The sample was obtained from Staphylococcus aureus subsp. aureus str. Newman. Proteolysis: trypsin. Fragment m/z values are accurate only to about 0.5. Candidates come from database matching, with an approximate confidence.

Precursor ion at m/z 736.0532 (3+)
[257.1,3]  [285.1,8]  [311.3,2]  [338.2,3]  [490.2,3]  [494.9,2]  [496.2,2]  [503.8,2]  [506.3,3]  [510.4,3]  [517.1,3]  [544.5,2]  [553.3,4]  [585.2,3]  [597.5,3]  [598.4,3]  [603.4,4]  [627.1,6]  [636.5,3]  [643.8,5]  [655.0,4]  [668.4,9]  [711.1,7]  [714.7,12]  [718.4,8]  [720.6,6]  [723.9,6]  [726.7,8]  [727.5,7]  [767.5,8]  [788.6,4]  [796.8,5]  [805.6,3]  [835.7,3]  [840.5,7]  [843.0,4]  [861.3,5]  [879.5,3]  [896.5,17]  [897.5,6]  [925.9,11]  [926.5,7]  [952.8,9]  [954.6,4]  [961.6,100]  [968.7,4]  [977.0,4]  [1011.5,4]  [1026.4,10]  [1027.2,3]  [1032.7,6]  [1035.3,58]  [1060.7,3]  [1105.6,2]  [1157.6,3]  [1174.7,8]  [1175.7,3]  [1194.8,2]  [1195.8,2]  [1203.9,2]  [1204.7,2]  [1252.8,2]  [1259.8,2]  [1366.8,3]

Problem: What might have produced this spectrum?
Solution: HFAEELLNGYK(+8.01)EVATNAGVK(+8.01) (secure)

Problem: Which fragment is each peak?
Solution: {"961.6": "y18^2+", "1035.3": "y19^2+", "896.5": "y9", "925.9": "y17^2+", "1026.4": "b19^2+ or y19-H2O^2+", "952.8": "y18-H2O^2+", "668.4": "y7", "767.5": "y8", "285.1": "b2", "1174.7": "b10", "840.5": "b7", "720.6": "b12^2+", "897.5": "y9 isotope", "1032.7": "y10", "954.6": "b8", "1011.5": "b9", "977.0": "b18^2+", "597.5": "y6", "879.5": "y9-NH3", "1175.7": "b10 isotope", "338.2": "b3-H2O", "1366.8": "y13", "805.6": "b14^2+", "506.3": "b9^2+", "257.1": "a2", "1252.8": "y12", "1195.8": "y11", "311.3": "y3"}

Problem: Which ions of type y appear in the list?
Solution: y3, y6, y7, y8, y9, y10, y11, y12, y13, y17, y18 and y19.

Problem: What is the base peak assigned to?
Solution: The annotation at m/z 961.6 is y18^2+, which stands for the last 18 residues (AEELLNGYKEVATNAGVK), charge 2+.

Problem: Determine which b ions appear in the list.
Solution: b2, b7, b8, b9, b10, b12, b14 and b18.

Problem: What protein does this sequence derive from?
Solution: Putative universal stress protein SAV1710 (SAV1710, Q99TF3), residues 62 to 81.